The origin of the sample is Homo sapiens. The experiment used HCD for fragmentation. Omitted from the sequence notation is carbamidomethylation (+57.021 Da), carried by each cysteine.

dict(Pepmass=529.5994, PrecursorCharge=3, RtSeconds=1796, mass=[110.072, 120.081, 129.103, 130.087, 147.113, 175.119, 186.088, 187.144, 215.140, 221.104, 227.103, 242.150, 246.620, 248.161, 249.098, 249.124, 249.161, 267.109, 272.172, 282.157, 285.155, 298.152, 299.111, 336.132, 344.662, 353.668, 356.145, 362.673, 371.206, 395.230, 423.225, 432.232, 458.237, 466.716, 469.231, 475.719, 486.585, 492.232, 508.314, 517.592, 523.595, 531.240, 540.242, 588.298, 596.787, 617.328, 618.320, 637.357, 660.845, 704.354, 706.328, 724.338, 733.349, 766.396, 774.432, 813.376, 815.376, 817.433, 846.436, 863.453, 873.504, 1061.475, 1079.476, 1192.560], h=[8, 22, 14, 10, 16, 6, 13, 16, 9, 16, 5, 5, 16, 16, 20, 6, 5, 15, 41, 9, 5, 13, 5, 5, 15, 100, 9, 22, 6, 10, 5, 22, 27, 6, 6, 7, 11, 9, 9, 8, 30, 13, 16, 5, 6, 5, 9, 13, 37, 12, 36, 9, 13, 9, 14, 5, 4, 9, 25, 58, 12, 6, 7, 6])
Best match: Q(+0.98)HSRVDPEELFTK
Conf.: firm, 99%
Alternatives: none
Modified residues: deamidation on Q1
Error: +1.7 ppm
Explained intensity: 70%
Cleavages seen: 10 of 12
Protein's organism: Homo sapiens
Order not fixed by the main ion series: R4-D6
Peak labels:
147.113,y1
248.161,y2
395.230,y3
508.314,y4
637.357,y5
766.396,y6
863.453,y7
432.232,y7++
617.328,y10++
660.845,y11++
486.585,y12+++
267.109,b2
724.338,b6
362.673,b6++
475.719,b8++
1079.476,b9
540.242,b9++
1192.560,b10
596.787,b10++
129.103,y1-H2O
130.087,y1-NH3
423.225,y7-H2O++
249.098,b2-H2O
336.132,b3-H2O
492.232,b4-H2O
246.620,b4-H2O++
706.328,b6-H2O
353.668,b6-H2O++
466.716,b8-H2O++
1061.475,b9-H2O
531.240,b9-H2O++
523.595,precursor-H2O+++
227.103,int PE
249.124,int FT
356.145,int PEE
371.206,int RVD
458.237,int SRVD
469.231,int PEEL
110.072,immonium H
120.081,immonium F